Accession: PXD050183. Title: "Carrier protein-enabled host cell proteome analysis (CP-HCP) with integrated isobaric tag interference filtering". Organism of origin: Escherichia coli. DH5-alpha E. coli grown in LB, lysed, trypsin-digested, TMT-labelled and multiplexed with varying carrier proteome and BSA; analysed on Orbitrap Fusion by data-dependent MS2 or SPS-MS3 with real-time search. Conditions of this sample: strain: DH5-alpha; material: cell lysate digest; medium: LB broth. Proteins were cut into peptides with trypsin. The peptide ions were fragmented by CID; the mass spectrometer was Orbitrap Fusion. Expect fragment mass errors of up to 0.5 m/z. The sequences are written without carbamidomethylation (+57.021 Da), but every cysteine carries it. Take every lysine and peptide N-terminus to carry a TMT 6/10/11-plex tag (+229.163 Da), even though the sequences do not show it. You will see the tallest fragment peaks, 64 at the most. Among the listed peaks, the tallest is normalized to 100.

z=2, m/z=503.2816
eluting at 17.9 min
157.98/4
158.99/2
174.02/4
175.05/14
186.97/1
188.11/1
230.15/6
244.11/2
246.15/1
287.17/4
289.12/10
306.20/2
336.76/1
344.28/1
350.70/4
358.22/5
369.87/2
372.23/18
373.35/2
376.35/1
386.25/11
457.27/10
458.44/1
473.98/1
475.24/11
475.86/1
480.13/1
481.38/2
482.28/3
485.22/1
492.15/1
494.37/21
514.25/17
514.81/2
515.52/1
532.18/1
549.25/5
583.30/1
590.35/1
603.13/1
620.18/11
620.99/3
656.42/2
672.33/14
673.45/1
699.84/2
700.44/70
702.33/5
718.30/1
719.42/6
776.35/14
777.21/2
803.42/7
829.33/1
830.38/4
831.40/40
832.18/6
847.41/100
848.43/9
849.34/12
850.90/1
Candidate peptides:
#1 GVAGWMR - 99%
PTMs: only the fixed ones
Elemental formula: C42[13C]4H73N12[15N]O10S
Theoretical neutral mass: 1004.5429 Da
Precursor error: +5.7 ppm
Cleavages seen: 6 of 6
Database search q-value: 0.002
Precursor neutral mass: 1004.549 Da
Stretches of unproven order: none
Ions assigned: 157.98 [y(1)-NH3+]; 175.05 [y(1)+]; 287.17 [b(1)+]; 289.12 [y(2)-NH3+]; 306.20 [y(2)+]; 358.22 [a(2)+]; 386.25 [b(2)+]; 457.27 [b(3)+]; 458.44 [b(3)+ 13C]; 475.24 [y(3)-NH3+]; 494.37 [p-H2O++]; 514.25 [b(4)+]; 549.25 [y(4)+]; 620.18 [y(5)+]; 620.99 [y(5)+ 13C]; 672.33 [a(5)+]; 700.44 [b(5)+]; 702.33 [y(6)-NH3+]; 719.42 [y(6)+]; 803.42 [a(6)+]; 831.40 [b(6)+]